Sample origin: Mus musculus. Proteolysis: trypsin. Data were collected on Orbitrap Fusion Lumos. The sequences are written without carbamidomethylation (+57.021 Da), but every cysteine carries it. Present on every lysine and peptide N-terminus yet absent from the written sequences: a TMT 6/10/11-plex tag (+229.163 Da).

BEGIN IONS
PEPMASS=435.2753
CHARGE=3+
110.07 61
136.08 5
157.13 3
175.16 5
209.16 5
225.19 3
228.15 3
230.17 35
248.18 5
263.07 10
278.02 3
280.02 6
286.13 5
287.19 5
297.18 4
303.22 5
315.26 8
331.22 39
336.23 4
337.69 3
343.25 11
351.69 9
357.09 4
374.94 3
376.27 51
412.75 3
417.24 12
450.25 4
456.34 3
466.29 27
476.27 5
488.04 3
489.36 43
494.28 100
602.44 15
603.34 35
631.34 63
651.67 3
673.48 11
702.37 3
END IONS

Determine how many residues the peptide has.
Residues: 7.

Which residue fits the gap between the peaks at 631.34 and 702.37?
The residue matching the gap of 71.03 is alanine (A), residue mass 71.04.

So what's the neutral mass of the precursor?
(m/z − 1.00728) × 3 = 1302.804 Da.

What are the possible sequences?
1. TYHALLK - 99%

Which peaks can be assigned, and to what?
b2 = 494.28, b3 = 631.34, immonium H = 110.07, y1 = 376.27, y2 = 489.36, b1 = 331.22, intact tag = 230.17, a3 = 603.34, a2 = 466.29, y3 = 602.44, y4 = 673.48, b4(2+) = 351.69, b2-18 = 476.27, a1 = 303.22, immonium Y = 136.08, b4 = 702.37

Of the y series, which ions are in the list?
y1, y2, y3 and y4.

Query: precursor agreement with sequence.
Taking 435.2761 as the calculated m/z, the error equals -1.9 ppm.

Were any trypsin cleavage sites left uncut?
None present.